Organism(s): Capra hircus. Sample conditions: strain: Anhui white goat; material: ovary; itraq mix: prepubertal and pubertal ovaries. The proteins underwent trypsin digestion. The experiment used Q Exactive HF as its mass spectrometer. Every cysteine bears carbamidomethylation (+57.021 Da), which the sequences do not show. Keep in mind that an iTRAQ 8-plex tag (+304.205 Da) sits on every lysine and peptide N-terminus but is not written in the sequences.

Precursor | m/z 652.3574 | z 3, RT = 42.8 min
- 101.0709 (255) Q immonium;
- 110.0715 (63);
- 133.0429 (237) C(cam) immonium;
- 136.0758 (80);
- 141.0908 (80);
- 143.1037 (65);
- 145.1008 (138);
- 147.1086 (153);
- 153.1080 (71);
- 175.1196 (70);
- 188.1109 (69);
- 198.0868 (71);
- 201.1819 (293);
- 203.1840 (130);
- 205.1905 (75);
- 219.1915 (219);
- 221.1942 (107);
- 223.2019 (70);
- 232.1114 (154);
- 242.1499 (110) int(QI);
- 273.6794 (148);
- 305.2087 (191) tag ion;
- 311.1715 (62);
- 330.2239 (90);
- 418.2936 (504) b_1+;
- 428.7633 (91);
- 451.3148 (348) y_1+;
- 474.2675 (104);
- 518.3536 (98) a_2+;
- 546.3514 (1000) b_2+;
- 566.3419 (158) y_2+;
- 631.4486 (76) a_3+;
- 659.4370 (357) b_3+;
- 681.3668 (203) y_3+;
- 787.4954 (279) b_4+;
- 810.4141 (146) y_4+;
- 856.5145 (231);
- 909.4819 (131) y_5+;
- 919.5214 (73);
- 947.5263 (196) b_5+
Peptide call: LQIQCVVEDDK (99%)
PTMs: only the fixed ones
Formula: C70[13C]14H143N21[15N]2O27S
Explained intensity: 61%
Backbone bonds with an ion: 10 of 10
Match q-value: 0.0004